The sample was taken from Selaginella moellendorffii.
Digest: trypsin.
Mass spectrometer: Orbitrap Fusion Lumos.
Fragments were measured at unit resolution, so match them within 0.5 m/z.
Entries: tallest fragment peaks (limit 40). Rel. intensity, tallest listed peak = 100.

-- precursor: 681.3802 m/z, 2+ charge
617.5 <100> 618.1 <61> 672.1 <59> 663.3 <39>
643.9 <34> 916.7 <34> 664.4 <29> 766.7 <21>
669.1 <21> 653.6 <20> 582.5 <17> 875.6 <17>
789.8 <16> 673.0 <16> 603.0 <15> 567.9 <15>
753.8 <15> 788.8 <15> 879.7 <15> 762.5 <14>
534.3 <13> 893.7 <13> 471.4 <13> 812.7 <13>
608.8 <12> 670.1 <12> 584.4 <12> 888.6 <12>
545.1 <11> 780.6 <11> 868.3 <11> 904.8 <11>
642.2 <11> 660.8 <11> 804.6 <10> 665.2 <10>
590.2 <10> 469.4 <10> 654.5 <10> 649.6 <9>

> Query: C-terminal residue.
Lysine (K).

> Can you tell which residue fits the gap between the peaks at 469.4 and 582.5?
Delta = 113.1; match: leucine or isoleucine (L/I) (residue mass 113.1).

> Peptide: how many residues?
Peptide length = 13 residues.

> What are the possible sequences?
GAPEQILALAHNK
Reliability: firm, 99%
Other possibilities: none close

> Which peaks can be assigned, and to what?
469.4 (y4) | 582.5 (y5) | 617.5 (y11^2+) | 653.6 (y6) | 654.5 (y6 M+1) | 672.1 (parent-H2O^2+) | 762.5 (b8-H2O) | 766.7 (y7) | 780.6 (b8) | 879.7 (y8) | 893.7 (b9)

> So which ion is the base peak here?
The annotation at m/z 617.5 is y11^2+, which stands for the last 11 residues (PEQILALAHNK), charge 2+.

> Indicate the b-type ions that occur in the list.
b8 and b9.

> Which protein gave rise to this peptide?
Plasma membrane ATPase (SELMODRAFT_419690, D8S9Q9), residues 432 to 444 (not unique: other genes encoding it, 1).

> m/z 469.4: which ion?
m/z 469.4 is assigned as y4, that is, the last 4 residues (AHNK), charge 1+.